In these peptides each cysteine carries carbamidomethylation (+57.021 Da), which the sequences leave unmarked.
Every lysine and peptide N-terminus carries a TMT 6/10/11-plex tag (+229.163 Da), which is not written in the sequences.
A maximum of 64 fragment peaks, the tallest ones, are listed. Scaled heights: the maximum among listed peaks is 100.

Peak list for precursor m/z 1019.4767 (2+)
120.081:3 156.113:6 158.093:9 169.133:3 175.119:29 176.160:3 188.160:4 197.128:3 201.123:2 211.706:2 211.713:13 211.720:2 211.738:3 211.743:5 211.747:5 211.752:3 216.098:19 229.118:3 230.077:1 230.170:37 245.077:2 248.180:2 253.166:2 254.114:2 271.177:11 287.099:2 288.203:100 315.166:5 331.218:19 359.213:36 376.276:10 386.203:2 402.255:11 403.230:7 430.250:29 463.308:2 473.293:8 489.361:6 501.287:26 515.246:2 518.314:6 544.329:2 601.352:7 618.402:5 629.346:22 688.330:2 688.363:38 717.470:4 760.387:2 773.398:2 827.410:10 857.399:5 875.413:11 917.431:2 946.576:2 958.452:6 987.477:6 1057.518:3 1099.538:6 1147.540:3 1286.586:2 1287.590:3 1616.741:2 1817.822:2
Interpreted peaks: 158.09 y1-NH3+ | 175.12 y1+ | 201.12 VE-CO internal | 229.12 VE internal | 230.08 ND internal | 230.17 whole tag | 245.08 ED internal | 271.18 y2-NH3+ | 287.10 NDG internal | 288.20 y2+ | 331.22 a1+ | 359.21 b1+ | 386.20 y3-NH3+ | 402.26 a2+ | 403.23 y3+ | 430.25 b2+ | 473.29 a3+ | 501.29 b3+ | 515.25 y4-NH3+ | 601.35 a4+ | 629.35 b4+ | 688.36 y6+ | 760.39 b5+ | 857.40 b6-H2O+ | 875.41 b6+ | 917.43 y8+ | 958.45 b7-CH4SO+ | 987.48 precursor-CH4SO++ | 1057.52 b8-CH4SO+ | 1099.54 y10-CH4SO+ | 1286.59 b10-CH4SO+
Likeliest peptide: EAAQMDM[Oxidation]VNDGVEDLR (99%)
Organism: Mus musculus | Precursor neutral mass: 2036.939 Da

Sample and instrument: Sample: Mus musculus. The protease here was trypsin. The mass spectrometer used for acquisition was Q Exactive HF.